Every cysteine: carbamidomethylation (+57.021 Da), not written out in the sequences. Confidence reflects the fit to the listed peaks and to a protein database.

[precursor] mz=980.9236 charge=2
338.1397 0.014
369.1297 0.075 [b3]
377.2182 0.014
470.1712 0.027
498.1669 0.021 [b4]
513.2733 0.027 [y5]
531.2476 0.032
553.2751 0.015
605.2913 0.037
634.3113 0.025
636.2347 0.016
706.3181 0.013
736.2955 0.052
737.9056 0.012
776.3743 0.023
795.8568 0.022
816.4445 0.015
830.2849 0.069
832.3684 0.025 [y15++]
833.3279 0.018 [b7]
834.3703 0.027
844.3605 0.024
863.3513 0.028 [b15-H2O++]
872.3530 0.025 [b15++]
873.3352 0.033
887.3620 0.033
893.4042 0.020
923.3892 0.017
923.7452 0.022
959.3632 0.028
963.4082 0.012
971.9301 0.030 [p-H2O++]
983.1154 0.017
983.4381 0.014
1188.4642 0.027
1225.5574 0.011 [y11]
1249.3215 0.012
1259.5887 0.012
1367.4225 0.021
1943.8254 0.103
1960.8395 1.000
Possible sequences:
1. CHAEHTPEEEIDHTGAK (confidence 0.90)
PTMs: only the fixed ones; Calculated mass: 1959.8381 Da; Precursor error: -2.8 ppm; From protein: Heat shock 70 kDa protein 4L (Hspa4l, P48722); Order taken from the database: C1-H2, H5-T6, E8-D12, H13-G15, A16-K17

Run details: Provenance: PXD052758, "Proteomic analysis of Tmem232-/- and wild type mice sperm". The origin of the sample is Mus musculus. Conditions of this sample: material: sperm from caudal epididymis; time: 8 weeks old; multiplexed genotypes: Tmem232 knockout and wild type. Digestion enzyme: trypsin. MS instrument: timsTOF Pro. Fragments with a clear isotope pattern were recalculated as singly charged ions.